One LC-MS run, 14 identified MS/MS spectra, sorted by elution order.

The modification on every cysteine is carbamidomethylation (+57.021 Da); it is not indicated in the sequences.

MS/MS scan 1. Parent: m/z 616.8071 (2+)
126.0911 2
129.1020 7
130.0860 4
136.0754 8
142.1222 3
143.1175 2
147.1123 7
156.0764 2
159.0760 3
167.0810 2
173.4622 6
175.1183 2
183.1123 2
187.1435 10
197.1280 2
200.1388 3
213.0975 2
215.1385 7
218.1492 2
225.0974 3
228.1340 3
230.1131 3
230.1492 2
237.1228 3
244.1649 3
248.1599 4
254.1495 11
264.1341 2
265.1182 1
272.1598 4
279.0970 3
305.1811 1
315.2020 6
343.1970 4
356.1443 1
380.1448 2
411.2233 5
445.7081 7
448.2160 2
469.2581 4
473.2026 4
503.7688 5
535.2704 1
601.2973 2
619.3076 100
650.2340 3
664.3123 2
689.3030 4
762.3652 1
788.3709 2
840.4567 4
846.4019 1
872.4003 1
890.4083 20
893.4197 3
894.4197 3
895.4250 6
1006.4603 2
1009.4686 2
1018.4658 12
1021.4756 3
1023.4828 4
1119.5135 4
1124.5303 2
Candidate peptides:
- ITGAPEETESAK (0.90)
What each peak is: 129.10 y(1)-18; 130.09 y(1)-17; 147.11 y(1); 187.14 a(2); 197.13 b(2)-18; 200.14 y(2)-18; 215.14 b(2); 218.15 y(2); 230.11 internal-TGA; 244.16 a(3); 254.15 b(3)-18; 272.16 b(3); 305.18 y(3); 315.20 a(4); 343.20 b(4); 356.14 internal-PEE; 445.71 y(8)^2; 535.27 y(5); 664.31 y(6); 872.40 y(8)-18; 890.41 y(8); 1018.47 y(10); 1119.51 y(11)

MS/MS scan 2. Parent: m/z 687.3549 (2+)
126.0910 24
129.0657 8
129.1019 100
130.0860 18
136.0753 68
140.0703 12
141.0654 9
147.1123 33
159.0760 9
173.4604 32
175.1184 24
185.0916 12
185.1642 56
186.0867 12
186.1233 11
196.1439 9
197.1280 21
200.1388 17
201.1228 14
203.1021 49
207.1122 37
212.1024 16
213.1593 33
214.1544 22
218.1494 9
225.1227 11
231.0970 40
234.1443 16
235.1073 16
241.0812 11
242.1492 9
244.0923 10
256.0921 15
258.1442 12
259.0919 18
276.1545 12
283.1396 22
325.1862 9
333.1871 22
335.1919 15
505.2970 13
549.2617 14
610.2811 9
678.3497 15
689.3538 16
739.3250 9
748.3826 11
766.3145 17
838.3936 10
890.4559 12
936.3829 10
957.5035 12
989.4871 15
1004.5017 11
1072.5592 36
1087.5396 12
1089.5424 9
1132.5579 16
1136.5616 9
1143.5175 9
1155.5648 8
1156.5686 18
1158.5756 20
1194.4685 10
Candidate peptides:
- QLGANEQQGLTSK (0.99)
What each peak is: 129.10 y(1)-18; 130.09 y(1)-17; 147.11 y(1); 214.15 a(2); 225.12 b(2)-17; 234.14 y(2); 242.15 b(2); 335.19 y(3); 505.30 y(5); 678.35 precursor-18^2; 890.46 y(8); 1004.50 y(9); 1132.56 y(11)

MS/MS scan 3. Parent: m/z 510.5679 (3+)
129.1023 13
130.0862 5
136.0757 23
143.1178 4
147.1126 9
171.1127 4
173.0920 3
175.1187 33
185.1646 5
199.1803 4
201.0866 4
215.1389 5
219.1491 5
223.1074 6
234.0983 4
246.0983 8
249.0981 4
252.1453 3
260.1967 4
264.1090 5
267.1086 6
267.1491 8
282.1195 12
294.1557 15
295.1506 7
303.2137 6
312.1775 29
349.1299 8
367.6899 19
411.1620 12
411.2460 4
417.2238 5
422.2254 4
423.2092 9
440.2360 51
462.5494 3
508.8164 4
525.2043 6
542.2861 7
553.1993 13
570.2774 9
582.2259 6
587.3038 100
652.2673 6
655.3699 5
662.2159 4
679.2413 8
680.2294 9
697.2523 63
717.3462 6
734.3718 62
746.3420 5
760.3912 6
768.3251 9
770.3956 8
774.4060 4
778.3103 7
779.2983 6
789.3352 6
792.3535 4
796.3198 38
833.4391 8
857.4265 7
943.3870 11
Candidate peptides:
- GSHENGDVFFQHR (0.99)
What each peak is: 175.12 y(1); 249.10 internal-HE-18; 264.11 b(3)-18; 267.11 internal-HE; 282.12 b(3); 294.16 y(4)^2; 295.15 y(2)-17; 312.18 y(2); 349.13 b(7)^2; 367.69 y(5)^2; 411.16 b(4); 417.22 y(6)^2; 422.23 y(3)-18; 423.21 y(3)-17; 440.24 y(3); 462.55 y(11)^3; 525.20 b(5); 570.28 y(4)-17; 582.23 b(6); 587.30 y(4); 679.24 b(7)-18; 680.23 b(7)-17; 697.25 b(7); 717.35 y(5)-17; 734.37 y(5); 768.33 a(8); 778.31 b(8)-18; 779.30 b(8)-17; 796.32 b(8); 833.44 y(6); 943.39 b(9)

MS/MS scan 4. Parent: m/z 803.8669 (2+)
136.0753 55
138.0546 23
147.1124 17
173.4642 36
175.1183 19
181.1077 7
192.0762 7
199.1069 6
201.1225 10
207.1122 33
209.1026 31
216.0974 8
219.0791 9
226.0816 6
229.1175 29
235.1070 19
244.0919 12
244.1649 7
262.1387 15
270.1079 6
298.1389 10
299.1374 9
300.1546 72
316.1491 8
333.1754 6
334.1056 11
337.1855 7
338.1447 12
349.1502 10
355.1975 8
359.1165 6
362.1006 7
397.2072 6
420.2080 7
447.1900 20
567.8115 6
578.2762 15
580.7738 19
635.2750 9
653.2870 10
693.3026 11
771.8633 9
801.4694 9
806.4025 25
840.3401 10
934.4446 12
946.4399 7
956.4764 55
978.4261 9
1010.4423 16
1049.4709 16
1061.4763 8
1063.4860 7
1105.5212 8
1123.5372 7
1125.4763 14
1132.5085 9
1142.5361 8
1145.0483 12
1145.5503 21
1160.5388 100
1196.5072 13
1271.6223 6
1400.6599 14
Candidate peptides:
- IDAM(ox)PESEQAEATAK (0.90)
What each peak is: 147.11 y(1); 201.12 a(2); 229.12 b(2); 300.15 b(3); 334.11 internal-DAM(ox); 447.19 b(4); 580.77 y(11)^2; 771.86 precursor-64^2; 934.44 y(9); 1063.49 y(10); 1142.54 y(11)-18; 1160.54 y(11)

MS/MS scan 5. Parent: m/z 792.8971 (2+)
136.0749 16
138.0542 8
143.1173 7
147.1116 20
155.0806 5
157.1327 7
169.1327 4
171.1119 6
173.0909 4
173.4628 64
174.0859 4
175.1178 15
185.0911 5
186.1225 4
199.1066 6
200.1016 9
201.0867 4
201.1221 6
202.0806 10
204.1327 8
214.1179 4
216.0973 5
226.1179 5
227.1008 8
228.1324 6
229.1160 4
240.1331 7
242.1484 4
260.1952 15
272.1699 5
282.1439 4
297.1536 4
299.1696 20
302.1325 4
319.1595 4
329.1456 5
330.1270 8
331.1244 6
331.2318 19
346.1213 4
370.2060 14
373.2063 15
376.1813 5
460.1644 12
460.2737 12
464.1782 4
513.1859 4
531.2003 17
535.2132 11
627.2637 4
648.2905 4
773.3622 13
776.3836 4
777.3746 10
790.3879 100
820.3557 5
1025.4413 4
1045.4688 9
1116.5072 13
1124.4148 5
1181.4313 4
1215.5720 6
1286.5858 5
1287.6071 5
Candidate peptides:
- AVQAVANDVNTEPEK (0.99)
What each peak is: 143.12 a(2); 147.11 y(1); 171.11 b(2); 282.14 b(3)-17; 299.17 b(3); 370.21 b(4); 373.21 y(3); 1045.47 y(9); 1116.51 y(10); 1215.57 y(11)

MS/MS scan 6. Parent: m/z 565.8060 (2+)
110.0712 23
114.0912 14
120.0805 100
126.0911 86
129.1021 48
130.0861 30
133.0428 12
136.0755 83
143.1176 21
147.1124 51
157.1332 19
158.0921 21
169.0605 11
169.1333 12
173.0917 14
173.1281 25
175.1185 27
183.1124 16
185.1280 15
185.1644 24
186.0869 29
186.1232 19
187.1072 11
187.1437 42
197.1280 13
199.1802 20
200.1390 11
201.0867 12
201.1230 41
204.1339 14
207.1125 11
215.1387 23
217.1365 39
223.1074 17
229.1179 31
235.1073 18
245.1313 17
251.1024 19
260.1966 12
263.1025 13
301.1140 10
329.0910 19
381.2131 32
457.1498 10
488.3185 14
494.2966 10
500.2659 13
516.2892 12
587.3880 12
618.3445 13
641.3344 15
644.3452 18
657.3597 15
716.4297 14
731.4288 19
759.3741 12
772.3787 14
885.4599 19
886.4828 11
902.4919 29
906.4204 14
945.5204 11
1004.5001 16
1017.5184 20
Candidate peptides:
- NADVIISDVGK (0.99)
What each peak is: 129.10 y(1)-18; 130.09 y(1)-17; 147.11 y(1); 158.09 a(2); 169.06 b(2)-17; 186.09 b(2); 186.12 y(2)-18; 187.11 y(2)-17; 204.13 y(2); 301.11 b(3); 500.27 y(10)-17^2; 618.34 y(6); 731.43 y(7); 945.52 y(9)

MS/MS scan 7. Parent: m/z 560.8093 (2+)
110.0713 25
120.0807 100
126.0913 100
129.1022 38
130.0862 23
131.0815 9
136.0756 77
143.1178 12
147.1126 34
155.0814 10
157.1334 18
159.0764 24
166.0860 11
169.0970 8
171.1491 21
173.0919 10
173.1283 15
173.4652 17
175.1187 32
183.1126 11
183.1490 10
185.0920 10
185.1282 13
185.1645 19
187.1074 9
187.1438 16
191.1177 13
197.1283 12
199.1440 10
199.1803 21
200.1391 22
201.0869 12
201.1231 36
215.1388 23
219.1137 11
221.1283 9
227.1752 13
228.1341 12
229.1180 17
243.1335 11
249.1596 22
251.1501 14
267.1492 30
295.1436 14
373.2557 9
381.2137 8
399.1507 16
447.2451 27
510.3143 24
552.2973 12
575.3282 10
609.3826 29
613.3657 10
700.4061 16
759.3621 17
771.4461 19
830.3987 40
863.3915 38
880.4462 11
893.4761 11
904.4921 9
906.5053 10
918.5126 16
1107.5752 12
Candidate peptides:
- (pyro)-QTDAIVHVVR (0.90)
What each peak is: 110.07 imm. H; 175.12 y(1); 185.09 a(2); 373.26 y(3); 399.15 b(4); 510.31 y(4); 552.30 precursor-17^2; 609.38 y(5); 830.40 b(8)-17

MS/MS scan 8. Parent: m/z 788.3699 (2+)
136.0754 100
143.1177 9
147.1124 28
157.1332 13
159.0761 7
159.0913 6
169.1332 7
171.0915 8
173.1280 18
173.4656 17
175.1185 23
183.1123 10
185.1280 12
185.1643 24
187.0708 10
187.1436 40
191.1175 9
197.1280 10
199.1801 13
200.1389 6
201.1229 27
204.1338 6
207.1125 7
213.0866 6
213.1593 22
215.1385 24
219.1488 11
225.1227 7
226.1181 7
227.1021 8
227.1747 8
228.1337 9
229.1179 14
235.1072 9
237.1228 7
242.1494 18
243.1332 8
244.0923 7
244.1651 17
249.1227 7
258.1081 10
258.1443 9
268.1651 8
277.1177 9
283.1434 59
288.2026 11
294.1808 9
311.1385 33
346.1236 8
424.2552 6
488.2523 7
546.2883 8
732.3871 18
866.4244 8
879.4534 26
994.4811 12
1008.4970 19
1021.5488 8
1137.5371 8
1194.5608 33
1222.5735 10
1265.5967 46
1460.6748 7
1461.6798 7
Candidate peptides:
- YFAGEEFSVEEIR (0.99)
What each peak is: 136.08 imm. Y; 175.12 y(1); 258.11 internal-AGE; 283.14 a(2); 288.20 y(2); 311.14 b(2); 546.29 y(4); 732.39 y(6); 879.45 y(7); 1008.50 y(8); 1137.54 y(9); 1194.56 y(10); 1265.60 y(11)

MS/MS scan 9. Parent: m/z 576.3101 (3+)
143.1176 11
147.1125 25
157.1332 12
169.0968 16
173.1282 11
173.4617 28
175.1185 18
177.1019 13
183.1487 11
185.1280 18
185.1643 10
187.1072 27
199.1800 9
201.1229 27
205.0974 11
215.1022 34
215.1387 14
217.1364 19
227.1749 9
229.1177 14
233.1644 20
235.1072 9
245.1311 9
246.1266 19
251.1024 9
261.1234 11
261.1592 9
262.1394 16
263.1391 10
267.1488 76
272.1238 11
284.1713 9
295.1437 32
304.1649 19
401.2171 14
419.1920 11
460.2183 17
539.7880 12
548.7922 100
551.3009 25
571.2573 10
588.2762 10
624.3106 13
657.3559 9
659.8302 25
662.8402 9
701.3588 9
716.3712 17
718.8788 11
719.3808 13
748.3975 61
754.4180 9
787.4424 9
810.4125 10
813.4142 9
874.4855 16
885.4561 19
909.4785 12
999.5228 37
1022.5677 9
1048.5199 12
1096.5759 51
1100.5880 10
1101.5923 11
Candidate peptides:
- VDVGFLPPDGYVLAHK (0.90)
What each peak is: 147.11 y(1); 187.11 a(2); 215.10 b(2); 272.12 internal-DVG; 284.17 y(2); 304.16 internal-VGF; 419.19 internal-DVGF; 539.79 y(10)-18^2; 548.79 y(10)^2; 748.40 y(14)-17^2; 787.44 y(7); 999.52 y(9); 1096.58 y(10)

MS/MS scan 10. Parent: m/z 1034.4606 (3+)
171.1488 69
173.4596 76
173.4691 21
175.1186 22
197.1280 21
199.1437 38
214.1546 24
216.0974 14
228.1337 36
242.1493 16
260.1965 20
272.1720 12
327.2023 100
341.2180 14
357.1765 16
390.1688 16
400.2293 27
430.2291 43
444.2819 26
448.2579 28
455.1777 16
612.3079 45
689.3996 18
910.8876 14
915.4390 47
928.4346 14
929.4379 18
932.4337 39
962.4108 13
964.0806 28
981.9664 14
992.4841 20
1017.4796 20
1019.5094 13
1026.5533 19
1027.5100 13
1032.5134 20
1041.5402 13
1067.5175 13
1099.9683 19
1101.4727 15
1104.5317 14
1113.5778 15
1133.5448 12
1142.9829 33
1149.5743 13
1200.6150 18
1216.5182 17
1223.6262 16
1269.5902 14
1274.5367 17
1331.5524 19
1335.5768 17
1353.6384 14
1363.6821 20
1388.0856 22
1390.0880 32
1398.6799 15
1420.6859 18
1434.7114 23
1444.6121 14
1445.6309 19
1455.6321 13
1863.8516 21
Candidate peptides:
- VVQIDDFSTEFCGGTHCENTDQIGMLK (0.90)
What each peak is: 171.15 a(2); 199.14 b(2); 216.10 internal-GGT; 260.20 y(2); 327.20 b(3); 341.22 internal-VQI; 357.18 internal-QID; 448.26 y(4); 689.40 y(6); 910.89 y(16)^2; 1019.51 y(9); 1142.98 y(20)^2; 1216.52 y(21)^2; 1331.55 y(23)^2; 1388.09 y(24)^2

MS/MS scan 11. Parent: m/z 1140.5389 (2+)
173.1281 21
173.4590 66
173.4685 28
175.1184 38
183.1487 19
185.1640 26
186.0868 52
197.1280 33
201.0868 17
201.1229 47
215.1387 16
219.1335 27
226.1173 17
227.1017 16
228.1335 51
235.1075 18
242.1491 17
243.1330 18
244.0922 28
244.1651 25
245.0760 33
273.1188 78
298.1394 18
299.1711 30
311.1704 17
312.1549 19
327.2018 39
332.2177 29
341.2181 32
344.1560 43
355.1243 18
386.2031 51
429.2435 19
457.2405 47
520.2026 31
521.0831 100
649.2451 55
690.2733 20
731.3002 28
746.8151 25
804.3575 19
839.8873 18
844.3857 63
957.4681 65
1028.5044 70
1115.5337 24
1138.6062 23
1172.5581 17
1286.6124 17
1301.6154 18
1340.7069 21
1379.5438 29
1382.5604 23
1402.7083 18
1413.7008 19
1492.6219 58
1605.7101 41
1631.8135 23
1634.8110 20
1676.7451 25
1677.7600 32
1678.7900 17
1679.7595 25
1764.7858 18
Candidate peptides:
- AGDEFEPTKCDELLASGQISL (0.90)
What each peak is: 201.12 y(2)-18; 219.13 y(2); 244.09 b(3); 273.12 internal-SGQ; 299.17 internal-GQI; 327.20 internal-PTK; 332.22 y(3); 344.16 internal-ASGQ; 355.12 b(4)-18; 386.20 internal-SGQI; 520.20 b(5); 649.25 b(6); 690.27 b(12)^2; 731.30 internal-PTKCDE; 746.82 b(13)^2; 1379.54 b(12); 1492.62 b(13); 1605.71 b(14); 1631.81 y(15); 1676.75 b(15); 1677.76 b(15) isotope

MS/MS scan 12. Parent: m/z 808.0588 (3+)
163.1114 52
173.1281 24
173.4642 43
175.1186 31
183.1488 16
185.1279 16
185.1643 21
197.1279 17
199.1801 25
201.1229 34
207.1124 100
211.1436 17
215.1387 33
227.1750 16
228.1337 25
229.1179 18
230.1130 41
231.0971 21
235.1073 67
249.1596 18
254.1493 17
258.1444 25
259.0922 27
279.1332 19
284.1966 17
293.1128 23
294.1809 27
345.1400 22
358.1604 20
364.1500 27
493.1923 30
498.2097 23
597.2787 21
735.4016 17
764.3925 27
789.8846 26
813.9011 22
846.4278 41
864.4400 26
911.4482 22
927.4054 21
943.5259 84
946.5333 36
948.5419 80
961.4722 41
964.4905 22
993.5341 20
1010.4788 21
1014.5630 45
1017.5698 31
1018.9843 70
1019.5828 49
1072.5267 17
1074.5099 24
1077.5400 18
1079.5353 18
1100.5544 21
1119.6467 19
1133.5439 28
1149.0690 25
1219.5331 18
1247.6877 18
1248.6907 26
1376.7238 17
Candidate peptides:
- GVTQDTELDENDLKELAEQFK (0.90)
What each peak is: 258.14 b(3); 294.18 y(2); 735.40 y(6); 789.88 y(13)^2; 846.43 y(14)^2; 864.44 y(7); 961.47 y(16)^2; 1010.48 y(17)-17^2; 1018.98 y(17)^2; 1074.51 y(18)-17^2; 1133.54 y(19)^2

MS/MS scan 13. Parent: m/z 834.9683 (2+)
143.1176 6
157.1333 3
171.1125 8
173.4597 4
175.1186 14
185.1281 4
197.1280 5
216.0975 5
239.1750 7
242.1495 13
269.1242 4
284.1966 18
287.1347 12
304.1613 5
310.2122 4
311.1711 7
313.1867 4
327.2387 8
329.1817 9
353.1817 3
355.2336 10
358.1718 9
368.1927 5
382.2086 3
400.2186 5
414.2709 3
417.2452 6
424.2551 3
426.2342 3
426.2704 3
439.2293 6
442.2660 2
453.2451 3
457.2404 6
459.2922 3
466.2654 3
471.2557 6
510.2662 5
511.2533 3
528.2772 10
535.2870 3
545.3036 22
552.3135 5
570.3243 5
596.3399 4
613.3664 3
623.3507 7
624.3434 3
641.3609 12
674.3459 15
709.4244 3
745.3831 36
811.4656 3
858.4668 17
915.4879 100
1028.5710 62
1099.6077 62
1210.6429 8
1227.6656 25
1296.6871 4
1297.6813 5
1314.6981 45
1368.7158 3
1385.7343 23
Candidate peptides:
- IGIASQALGLAEGALER (0.99)
What each peak is: 143.12 a(2); 157.13 internal-IA-28; 171.11 b(2); 175.12 y(1); 185.13 internal-IA; 216.10 internal-SQ; 242.15 internal-GIA; 284.20 b(3); 287.13 y(2)-17; 304.16 y(2); 313.19 internal-QAL; 327.24 a(4); 329.18 internal-GIAS; 355.23 b(4); 358.17 internal-ASQA; 400.22 y(3)-17; 414.27 a(5); 417.25 y(3); 424.26 b(5)-18; 442.27 b(5); 471.26 y(4)-17; 528.28 y(5)-17; 545.30 y(5); 552.31 b(6)-18; 570.32 b(6); 613.37 a(7); 623.35 b(7)-18; 641.36 b(7); 674.35 y(6); 745.38 y(7); 811.47 b(9); 858.47 y(8); 915.49 y(9); 1028.57 y(10); 1099.61 y(11); 1210.64 y(12)-17; 1227.67 y(12); 1296.69 y(13)-18; 1297.68 y(13)-17; 1314.70 y(13); 1368.72 y(14)-17; 1385.73 y(14)

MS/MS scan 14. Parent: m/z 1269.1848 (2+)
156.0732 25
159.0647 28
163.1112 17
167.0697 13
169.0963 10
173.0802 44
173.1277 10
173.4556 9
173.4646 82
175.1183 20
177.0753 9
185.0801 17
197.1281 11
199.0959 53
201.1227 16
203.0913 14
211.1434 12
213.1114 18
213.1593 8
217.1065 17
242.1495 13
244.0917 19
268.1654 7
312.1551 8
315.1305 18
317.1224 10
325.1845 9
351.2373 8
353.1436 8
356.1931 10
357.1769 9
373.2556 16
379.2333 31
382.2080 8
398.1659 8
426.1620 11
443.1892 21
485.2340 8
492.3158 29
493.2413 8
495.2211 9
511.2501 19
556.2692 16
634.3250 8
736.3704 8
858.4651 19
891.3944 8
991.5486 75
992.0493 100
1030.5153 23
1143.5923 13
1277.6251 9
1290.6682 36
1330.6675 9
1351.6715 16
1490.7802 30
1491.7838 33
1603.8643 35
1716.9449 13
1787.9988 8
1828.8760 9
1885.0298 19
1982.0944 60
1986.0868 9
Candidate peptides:
- LGANEAPPAIISVFLGEQLEDVVR (0.99)
What each peak is: 175.12 y(1); 242.15 b(3); 315.13 internal-ANE; 356.19 b(4); 373.26 y(3); 379.23 internal-PPAI; 485.23 b(5); 492.32 internal-PPAII; 556.27 b(6); 858.47 y(7); 991.55 y(18)^2; 992.05 y(18)^2 isotope; 1490.78 y(13); 1491.78 y(13) isotope; 1603.86 y(14); 1716.94 y(15); 1788.00 y(16); 1885.03 y(17); 1982.09 y(18)

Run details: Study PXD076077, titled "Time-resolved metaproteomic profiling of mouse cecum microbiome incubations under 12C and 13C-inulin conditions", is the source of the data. The digesting enzyme was trypsin. Peptides were fragmented with HCD and the spectra were recorded on Orbitrap Fusion.